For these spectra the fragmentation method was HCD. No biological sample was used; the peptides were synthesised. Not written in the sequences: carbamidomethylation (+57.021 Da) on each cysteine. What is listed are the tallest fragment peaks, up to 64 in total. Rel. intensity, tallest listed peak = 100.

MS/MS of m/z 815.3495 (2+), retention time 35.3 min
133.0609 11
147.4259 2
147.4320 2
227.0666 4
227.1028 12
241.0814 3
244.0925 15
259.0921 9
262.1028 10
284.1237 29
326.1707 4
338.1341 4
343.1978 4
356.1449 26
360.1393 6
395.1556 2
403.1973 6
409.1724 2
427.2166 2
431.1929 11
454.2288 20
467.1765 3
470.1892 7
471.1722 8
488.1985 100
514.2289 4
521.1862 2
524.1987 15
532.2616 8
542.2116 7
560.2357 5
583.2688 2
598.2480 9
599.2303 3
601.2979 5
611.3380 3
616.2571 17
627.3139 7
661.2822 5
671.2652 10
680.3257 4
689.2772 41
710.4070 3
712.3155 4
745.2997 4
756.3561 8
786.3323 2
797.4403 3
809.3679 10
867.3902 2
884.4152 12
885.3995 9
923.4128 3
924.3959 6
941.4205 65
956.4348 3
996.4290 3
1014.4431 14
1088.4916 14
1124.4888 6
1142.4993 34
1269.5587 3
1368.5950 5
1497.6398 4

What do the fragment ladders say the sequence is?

A neutral mass of 1628.684 Da follows from the precursor at m/z 815.3495 with charge 2+.

y series from the C-terminal end, starting value H2O + H+ (19.018):
y1 133.0609: +114.0431 = N
y2 262.1028: +129.0419 = E
y4 488.1985: +226.0957 = a gap that could be E + P
y5 616.2571: +128.0586 = Q
y6 745.2997: +129.0426 = E
y8 941.4205: +196.1208 = a gap that could be P + V
y9 1088.4916: +147.0711 = F
The whole peptide (MH+) lies 541.20 above the last y ion, matching a gap, not read here

From the N-terminus, the b series, with one proton (1.007) as its origin:
b2 259.0921: +258.0848 = perhaps E + E
b3 356.1449: +97.0528 = P
b ion 542.2116: +186.0667 = a gap that could be W, or A + D, or E + G
b ion 689.2772: +147.0656 = F
b ion 786.3323: +97.0551 = P
b ion 885.3995: +99.0672 = V
b ion 1014.4431: +129.0436 = E
b ion 1142.4993: +128.0562 = Q
b ion 1368.5950: +226.0957 = a gap that could be E + P
b ion 1497.6398: +129.0448 = E
Delta (MH+ - H2O - last b): 114.04 = N

Reading, N- to C-terminus: [258.0848]P[186.0667]FPVEQ[226.0957]EN (unresolved stretches are given as masses).

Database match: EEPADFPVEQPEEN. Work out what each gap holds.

- EE: calculated 258.085, observed 258.0848
- AD: calculated 186.064, observed 186.0667
- PE: calculated 226.095, observed 226.0957
The peptide's calculated mass is 1628.684 Da.

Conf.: secure, 99%
Peak identities: 133.0609 = y1 | 227.1028 = internal-EP | 241.0814 = b2-18 | 244.0925 = y2-18 | 259.0921 = b2 | 262.1028 = y2 | 284.1237 = internal-PAD | 326.1707 = internal-PVE | 338.1341 = b3-18 | 356.1449 = b3 | 409.1724 = b4-18 | 431.1929 = internal-PADF | 454.2288 = internal-PVEQ | 470.1892 = y4-18 | 471.1722 = y4-17 | 488.1985 = y4 | 524.1987 = b5-18 | 542.2116 = b5 | 598.2480 = y5-18 | 599.2303 = y5-17 | 616.2571 = y5 | 627.3139 = internal-PADFPV | 661.2822 = a6 | 671.2652 = b6-18 | 680.3257 = internal-PVEQPE | 689.2772 = b6 | 745.2997 = y6 | 786.3323 = b7 | 867.3902 = b8-18 | 885.3995 = b8 | 923.4128 = y8-18 | 924.3959 = y8-17 | 941.4205 = y8 | 996.4290 = b9-18 | 1014.4431 = b9 | 1088.4916 = y9 | 1124.4888 = b10-18 | 1142.4993 = b10 | 1368.5950 = b12 | 1497.6398 = b13